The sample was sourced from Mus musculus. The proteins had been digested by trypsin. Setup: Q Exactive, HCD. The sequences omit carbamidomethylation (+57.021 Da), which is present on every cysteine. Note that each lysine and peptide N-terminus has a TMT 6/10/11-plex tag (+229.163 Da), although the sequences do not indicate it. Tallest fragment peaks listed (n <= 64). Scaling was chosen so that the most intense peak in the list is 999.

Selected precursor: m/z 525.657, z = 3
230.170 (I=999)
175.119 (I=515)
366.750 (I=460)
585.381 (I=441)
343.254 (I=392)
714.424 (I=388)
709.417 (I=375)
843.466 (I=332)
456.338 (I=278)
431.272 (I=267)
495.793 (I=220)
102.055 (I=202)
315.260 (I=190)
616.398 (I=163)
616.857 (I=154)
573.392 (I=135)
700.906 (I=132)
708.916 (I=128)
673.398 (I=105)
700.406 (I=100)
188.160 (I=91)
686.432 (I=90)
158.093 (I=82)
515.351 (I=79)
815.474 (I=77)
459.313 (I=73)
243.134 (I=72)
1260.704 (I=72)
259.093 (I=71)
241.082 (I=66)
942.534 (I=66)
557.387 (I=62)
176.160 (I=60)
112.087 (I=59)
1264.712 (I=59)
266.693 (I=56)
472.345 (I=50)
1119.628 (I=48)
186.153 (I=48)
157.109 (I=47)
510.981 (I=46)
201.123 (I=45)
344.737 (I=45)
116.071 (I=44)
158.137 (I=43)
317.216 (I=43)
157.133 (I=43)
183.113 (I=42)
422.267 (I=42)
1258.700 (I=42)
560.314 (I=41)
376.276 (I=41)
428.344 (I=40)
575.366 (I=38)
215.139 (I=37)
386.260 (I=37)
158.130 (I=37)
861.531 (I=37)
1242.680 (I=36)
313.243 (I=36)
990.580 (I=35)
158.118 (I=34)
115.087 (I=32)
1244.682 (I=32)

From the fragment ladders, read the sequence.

The 3+ precursor ion, m/z 525.657, has neutral mass 1573.949 Da.

y ladder, read from the C-terminal end, beginning with water plus a proton (19.018):
y1 175.119: +156.101 = R
y 861.531: +686.412 = a gap, not read here
y 990.580: +129.049 = E
y 1119.628: +129.048 = E
Last y -> MH+ (whole peptide): 455.33 = perhaps L/I + L/I, after taking off the terminal +229.16

b fragments, read from the N-terminus, starting with one proton (1.007):
b1 343.254: +342.247 = L/I with the terminal +229.16
b2 456.338: +113.084 = L/I
b3 585.381: +129.043 = E
b4 714.424: +129.043 = E
b5 843.466: +129.042 = E
b6 942.534: +99.068 = V
Subtracting water and the last b ion from MH+: 614.41 = a gap, not read here

Between the cleavages of b 942.534 and y 175.119, by the precursor mass: 458.31 = a mass that would fit K(+229.16) + T

These steps get as far as LLEEEV[458.31 Da]R, leaving the gaps open. L stands for leucine or isoleucine, which have the same mass.

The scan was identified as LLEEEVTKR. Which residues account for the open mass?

TK(tmt) accounts for the 458.31 gap (calc. 458.306).
Peptide mass: 1573.945 Da (calculated).

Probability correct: 99%
Marked peaks:
102.055: imm(E)
112.087: imm(R-NH3)
157.109: y(1)-H2O
158.093: y(1)-NH3
175.119: y(1)
183.113: internal-VT-H2O
201.123: internal-VT
215.139: internal-LE-CO
230.170: cleaved tag
241.082: internal-EE-H2O
243.134: internal-LE
259.093: internal-EE
266.693: y(2)++
315.260: a(1)
317.216: y(3)++
343.254: b(1)
366.750: y(4)++
422.267: y(5)-H2O++
428.344: a(2)
431.272: y(5)++
456.338: b(2)
459.313: internal-TK
495.793: y(6)++
515.351: y(2)-NH3
557.387: a(3)
560.314: y(7)++
585.381: b(3)
616.398: y(3)-NH3
616.857: y(8)++
686.432: a(4)
714.424: b(4)
815.474: a(5)
843.466: b(5)
861.531: y(5)
942.534: b(6)
990.580: y(6)
1119.628: y(7)